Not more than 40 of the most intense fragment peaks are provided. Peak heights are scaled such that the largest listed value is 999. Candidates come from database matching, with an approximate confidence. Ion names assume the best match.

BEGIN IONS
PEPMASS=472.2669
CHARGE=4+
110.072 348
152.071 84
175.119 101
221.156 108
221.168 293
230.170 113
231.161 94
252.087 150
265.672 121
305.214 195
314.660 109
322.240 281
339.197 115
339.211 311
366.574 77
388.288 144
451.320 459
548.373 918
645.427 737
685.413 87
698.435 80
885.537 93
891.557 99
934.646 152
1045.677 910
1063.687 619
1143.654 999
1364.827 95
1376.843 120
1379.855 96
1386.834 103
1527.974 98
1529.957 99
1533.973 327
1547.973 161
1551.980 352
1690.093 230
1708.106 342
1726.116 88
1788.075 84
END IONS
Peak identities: b1^2 231.161, b2-98^2 265.672, whole tag 305.214, b2^2 314.660, y1 451.320, y2 548.373, y3 645.427, b4-98 1143.654
Sequences that fit:
* [TMTpro]-RS[Phospho]K[TMTpro]T[Phospho]PPK[TMTpro] (0.99)
Molecular formula: C59[13C]21H141N15[15N]6O25P2
Monoisotopic mass: 1885.0409 Da
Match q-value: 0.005
Species: Homo sapiens

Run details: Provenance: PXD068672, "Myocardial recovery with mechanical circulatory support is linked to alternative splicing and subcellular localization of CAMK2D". Origin (species): Homo sapiens. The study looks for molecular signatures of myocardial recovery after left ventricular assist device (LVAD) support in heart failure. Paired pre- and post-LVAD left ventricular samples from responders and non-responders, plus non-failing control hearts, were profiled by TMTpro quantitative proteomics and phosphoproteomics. Recorded for this sample: material: left ventricular myocardium. Digested with trypsin. What were the spectra measured on? Q Exactive HF-X. The peak lists were processed by MaxQuant, which moves fragments of known charge to their 1+ m/z.